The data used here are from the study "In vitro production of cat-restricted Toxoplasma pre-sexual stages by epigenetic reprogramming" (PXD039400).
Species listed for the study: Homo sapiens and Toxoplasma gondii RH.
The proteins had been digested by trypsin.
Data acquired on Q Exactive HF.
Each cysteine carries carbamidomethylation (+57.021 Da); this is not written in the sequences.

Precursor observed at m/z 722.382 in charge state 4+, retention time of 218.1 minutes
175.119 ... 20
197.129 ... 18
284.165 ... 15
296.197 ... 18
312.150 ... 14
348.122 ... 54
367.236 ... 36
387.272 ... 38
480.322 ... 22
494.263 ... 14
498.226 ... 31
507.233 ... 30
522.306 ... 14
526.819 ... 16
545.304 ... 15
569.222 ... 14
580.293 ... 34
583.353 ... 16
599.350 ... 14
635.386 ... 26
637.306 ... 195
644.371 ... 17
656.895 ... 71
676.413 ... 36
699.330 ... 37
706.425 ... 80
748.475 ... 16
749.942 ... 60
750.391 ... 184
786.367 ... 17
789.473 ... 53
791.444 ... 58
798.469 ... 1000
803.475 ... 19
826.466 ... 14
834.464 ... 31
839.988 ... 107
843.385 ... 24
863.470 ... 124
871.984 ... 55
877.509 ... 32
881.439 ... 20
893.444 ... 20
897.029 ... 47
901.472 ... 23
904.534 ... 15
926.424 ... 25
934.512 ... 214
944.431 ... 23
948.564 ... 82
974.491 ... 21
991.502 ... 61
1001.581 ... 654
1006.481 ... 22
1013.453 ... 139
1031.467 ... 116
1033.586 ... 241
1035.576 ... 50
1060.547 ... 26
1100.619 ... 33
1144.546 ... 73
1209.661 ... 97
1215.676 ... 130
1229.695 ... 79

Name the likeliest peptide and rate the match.
KPEDGTASGTSLM(ox)PSVFLSPLRPDLVR (almost certain, 99%)

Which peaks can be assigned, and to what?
{"175.119": "y1", "387.272": "y3", "599.350": "y5", "526.819": "y9++", "583.353": "y10++", "656.895": "y11++", "706.425": "y12++", "749.942": "y13++", "798.469": "y14++", "871.984": "y15++", "699.330": "b7", "786.367": "b8", "843.385": "b9", "944.431": "b10", "1031.467": "b11", "1144.546": "b12", "948.564": "y8-NH3", "789.473": "y14-H2O++", "839.988": "y15-CH4SO++", "863.470": "y15-NH3++", "926.424": "b10-H2O", "1013.453": "b11-H2O", "507.233": "b11-H2O++"}

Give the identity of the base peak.
Peak at m/z 798.469, assigned y14++: the last 14 residues (PSVFLSPLRPDLVR), charge 2+.

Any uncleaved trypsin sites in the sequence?
Missed cleavages: none.

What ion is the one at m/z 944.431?
m/z 944.431 is b10: the first 10 residues (KPEDGTASGT), charge 1+.